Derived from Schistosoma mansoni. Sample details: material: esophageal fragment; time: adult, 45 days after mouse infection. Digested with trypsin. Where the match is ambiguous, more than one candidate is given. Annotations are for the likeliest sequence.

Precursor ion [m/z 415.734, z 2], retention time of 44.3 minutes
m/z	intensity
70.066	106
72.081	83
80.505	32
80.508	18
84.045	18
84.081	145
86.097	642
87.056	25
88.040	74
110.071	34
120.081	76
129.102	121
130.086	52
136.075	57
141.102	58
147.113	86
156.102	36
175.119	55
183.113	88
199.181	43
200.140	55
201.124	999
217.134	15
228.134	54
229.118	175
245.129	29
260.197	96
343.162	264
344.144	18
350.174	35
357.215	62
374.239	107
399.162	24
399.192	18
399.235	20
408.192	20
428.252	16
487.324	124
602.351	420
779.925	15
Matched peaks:
147.11	y1
260.20	y2
374.24	y3
487.32	y4
602.35	y5
229.12	b2
344.14	b3
129.10	y1-H2O
130.09	y1-NH3
357.22	y3-NH3
88.04	a1
201.12	a2
200.14	int(IN-CO)
228.13	int(IN)
343.16	int(DIN)
84.08	imm(K-NH3)
86.10	imm(L/I)
87.06	imm(N)
Peptide matches:
- DLDINIK (prob. 0.99)
PTMs: none
Elemental formula: C36H63N9O13
Calculated mass: 829.4545 Da
Intensity explained: 80%
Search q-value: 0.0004
Protein: type I protein arginine methyltransferase (PRMT1, Q4PLC2)
Observed mass: 829.453 Da